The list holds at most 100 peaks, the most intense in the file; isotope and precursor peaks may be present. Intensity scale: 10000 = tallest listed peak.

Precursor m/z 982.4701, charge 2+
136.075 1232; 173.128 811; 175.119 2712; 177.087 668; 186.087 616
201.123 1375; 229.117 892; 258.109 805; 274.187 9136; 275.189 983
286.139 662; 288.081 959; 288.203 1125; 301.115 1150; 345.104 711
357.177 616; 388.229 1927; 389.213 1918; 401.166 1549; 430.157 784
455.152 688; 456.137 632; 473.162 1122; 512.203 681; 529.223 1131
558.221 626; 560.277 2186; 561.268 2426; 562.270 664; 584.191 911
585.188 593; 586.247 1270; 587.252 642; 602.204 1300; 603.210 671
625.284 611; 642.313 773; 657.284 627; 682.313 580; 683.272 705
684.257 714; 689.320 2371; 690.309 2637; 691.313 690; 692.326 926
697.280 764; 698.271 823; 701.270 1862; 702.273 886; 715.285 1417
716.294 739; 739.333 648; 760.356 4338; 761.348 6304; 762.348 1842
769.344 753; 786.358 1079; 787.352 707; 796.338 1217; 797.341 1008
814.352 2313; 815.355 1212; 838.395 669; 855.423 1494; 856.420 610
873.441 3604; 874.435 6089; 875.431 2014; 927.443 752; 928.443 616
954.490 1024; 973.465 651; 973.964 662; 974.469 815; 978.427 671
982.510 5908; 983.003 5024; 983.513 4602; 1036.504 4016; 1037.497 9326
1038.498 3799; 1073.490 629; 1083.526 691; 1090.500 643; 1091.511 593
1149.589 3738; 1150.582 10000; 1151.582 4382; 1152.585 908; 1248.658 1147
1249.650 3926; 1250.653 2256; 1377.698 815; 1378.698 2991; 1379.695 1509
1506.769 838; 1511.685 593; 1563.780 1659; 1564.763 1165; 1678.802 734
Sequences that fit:
#1 IN[Deamidated]GDGQEVLYLAEGDN[Deamidated]VR, probability 0.90
Modified residues: deamidation on N2 and deamidation on N16
Chemical formula: C83H130N22O33
Monoisotopic mass: 1962.9171 Da
Precursor mass error: +4.4 ppm
Explained intensity: 61%
Bonds covered: 15 of 17
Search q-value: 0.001
Neutral mass: 1962.926 Da
Residues the ladder does not order: I1-N2, G14-D15
Matched peaks:
136.075	immonium Y
175.119	y1
186.087	int(GQ)
201.123	a2
229.117	b2
258.109	int(QE)
274.187	y2
275.189	y2 isotope
286.139	b3
288.081	int(N[Deamidated]GD)
301.115	int(DGQ)
345.104	int(N[Deamidated]GDG)
357.177	int(QEV)
389.213	y3
401.166	b4
430.157	int(DGQE)
561.268	y5
562.270	y5 isotope
586.247	b6
587.252	b6 isotope
690.309	y6
691.313	y6 isotope
697.280	b7-H2O
698.271	b7-NH3
715.285	b7
716.294	b7 isotope
761.348	y7
762.348	y7 isotope
796.338	b8-H2O
797.341	b8-H2O isotope
814.352	b8
815.355	b8 isotope
874.435	y8
875.431	y8 isotope
927.443	b9
928.443	b9 isotope
973.465	precursor-H2O++
973.964	precursor-H2O++ isotope
974.469	precursor-H2O++ 2nd isotope
1037.497	y9
1038.498	y9 isotope
1073.490	b10-NH3
1090.500	b10
1091.511	b10 isotope
1150.582	y10
1151.582	y10 isotope
1152.585	y10 2nd isotope
1249.650	y11
1250.653	y11 isotope
1378.698	y12
1379.695	y12 isotope
1506.769	y13
1563.780	y14
1678.802	y15

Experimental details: Sample organism: Homo sapiens. Enzymatic digestion was performed using trypsin. The measurements used Q Exactive as the mass spectrometer and HCD for fragmentation.